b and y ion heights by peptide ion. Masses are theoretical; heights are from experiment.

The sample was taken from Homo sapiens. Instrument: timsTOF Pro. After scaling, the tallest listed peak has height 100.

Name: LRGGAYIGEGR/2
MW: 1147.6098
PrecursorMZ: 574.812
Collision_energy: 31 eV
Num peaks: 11
232.140 15 y2
418.204 100 y4
618.336 51 b6
694.352 62 y6
731.420 48 b7
765.389 77 y7
788.441 46 b8
822.410 75 y8
879.432 11 y9
917.484 88 b9
974.505 30 b10

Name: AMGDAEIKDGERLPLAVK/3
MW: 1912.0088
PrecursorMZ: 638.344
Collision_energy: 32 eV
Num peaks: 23
203.085 36 b2
246.181 49 y2
398.774 38 y7++
446.170 53 b5
491.806 50 y9++
527.355 14 y5
549.319 12 y10++
575.213 16 b6
613.367 14 y11++
640.439 15 y6
669.909 58 y12++
734.430 36 y13++
769.949 48 y14++
796.540 20 y7
798.906 41 b15++
827.462 59 y15++
834.425 28 b16++
855.973 100 y16++
921.493 21 y17++
931.419 19 b9
982.604 12 y9
1097.631 6 y10
1338.810 18 y12

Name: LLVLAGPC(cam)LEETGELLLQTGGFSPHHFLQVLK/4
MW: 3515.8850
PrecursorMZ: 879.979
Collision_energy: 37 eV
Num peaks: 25
326.244 9 b3
439.328 42 b4
487.324 39 y4
510.365 10 b5
567.386 25 b6
705.388 23 y12++
733.899 59 y13++
784.423 28 y14++
848.452 100 y15++
904.994 40 y16++
937.554 33 b9
961.536 48 y17++
1018.078 8 y18++
1066.597 17 b10
1082.599 20 y19++
1111.110 32 y20++
1118.647 20 y9
1161.634 9 y21++
1195.639 31 b11
1205.679 10 y10
1290.677 42 y23++
1296.687 27 b12
1347.219 47 y24++
1409.769 47 y12
1482.751 11 b14

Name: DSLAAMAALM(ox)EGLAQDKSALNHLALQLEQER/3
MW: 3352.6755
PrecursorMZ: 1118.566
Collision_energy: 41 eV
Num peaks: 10
387.187 75 b4
458.225 43 b5
802.405 47 y6
1032.545 13 y18++
1099.611 13 y9
1120.501 79 b11
1340.675 66 b26++
1448.736 100 y26++
1484.255 99 y27++
1519.774 68 y28++

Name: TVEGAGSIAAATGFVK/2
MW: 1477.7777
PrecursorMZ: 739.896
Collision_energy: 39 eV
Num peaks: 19
201.123 38 b2
246.181 97 y2
330.166 25 b3
387.187 37 b4
450.271 50 y4
458.225 35 b5
515.246 74 b6
551.319 80 y5
622.356 60 y6
693.393 100 y7
715.362 54 b8
764.430 62 y8
857.436 34 b10
877.514 36 y9
964.546 30 y10
1021.568 59 y11
1092.605 47 y12
1149.626 56 y13
1278.669 30 y14

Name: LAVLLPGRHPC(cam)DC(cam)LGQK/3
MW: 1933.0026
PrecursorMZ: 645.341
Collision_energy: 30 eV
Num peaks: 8
397.281 43 b4
489.213 98 y8++
605.308 16 y5
607.418 39 b6
712.830 100 y12++
769.372 70 y13++
825.914 52 y14++
875.448 33 y15++

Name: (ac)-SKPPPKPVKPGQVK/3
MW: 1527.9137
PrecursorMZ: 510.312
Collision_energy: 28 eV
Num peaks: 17
264.661 61 y5++
355.198 35 b3
426.769 68 y8++
452.250 19 b4
490.816 31 y9++
501.311 38 b9++
528.314 76 y5
539.343 42 y10++
549.303 17 b5
587.869 100 y11++
636.395 63 y12++
656.409 39 y6
677.398 23 b6
755.477 46 y7
852.530 26 y8
873.519 13 b8
1077.678 7 y10

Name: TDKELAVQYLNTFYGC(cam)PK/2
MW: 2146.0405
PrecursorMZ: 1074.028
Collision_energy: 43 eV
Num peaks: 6
658.341 73 b6
757.409 91 b7
872.397 100 y7
1390.646 42 y11
1523.774 22 b13
1560.752 64 y13

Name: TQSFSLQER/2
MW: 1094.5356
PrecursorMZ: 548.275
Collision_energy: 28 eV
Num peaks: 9
230.114 100 b2
304.162 27 y2
317.146 71 b3
432.220 30 y3
545.304 44 y4
632.336 45 y5
779.405 29 y6
866.437 48 y7
994.495 26 y8

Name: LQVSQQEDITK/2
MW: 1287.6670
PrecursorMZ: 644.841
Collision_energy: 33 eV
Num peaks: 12
242.150 89 b2
248.160 11 y2
341.218 46 b3
428.250 11 b4
476.271 68 y4
605.314 15 y5
733.373 30 y6
813.410 44 b7
861.431 25 y7
928.437 43 b8
948.463 100 y8
1047.532 99 y9